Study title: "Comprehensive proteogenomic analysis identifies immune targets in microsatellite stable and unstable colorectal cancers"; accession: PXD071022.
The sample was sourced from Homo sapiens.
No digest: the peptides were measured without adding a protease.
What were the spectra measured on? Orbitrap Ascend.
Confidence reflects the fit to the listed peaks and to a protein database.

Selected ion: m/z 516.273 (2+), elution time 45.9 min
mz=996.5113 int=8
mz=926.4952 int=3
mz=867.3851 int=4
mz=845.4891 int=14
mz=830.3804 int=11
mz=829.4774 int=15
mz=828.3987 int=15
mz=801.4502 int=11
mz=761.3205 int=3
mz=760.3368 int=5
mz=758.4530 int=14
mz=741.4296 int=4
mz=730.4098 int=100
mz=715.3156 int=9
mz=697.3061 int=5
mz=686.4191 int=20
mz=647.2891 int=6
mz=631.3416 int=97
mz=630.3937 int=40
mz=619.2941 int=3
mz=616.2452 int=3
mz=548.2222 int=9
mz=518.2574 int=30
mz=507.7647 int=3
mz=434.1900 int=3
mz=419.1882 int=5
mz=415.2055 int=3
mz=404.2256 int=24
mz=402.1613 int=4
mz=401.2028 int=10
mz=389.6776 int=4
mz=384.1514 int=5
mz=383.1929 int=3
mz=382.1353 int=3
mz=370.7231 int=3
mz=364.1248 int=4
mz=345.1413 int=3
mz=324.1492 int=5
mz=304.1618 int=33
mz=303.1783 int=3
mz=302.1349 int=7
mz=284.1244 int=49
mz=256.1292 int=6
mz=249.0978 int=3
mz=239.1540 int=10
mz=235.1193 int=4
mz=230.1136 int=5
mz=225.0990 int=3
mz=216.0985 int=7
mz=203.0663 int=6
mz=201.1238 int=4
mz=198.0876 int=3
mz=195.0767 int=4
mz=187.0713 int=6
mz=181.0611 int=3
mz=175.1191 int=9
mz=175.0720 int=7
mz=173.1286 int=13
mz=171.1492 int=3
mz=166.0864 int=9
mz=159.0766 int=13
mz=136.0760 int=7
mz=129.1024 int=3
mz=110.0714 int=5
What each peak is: 175.1191 -> y1 +R, 304.1618 -> y2 +E, 419.1882 -> y3 +D, 518.2574 -> y4 +V, 631.3416 -> y5 +I, 730.4098 -> y6 +V, 829.4774 -> y7 +V, 203.0663 -> b2 +DS, 302.1349 -> b3 +V, 401.2028 -> b4 +V, 402.1613 -> y3-NH3, 284.1244 -> b3-H2O, 383.1929 -> b4-H2O, 175.0720 -> a2
Interpretation: DSVVIVDER (0.99)
PTMs: none | Bond coverage: 7 of 8 | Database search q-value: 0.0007 | Source protein: E3 ubiquitin-protein ligase RNF4 (RNF4, P78317) | Organism: Homo sapiens | Stretches of unproven order: D1-S2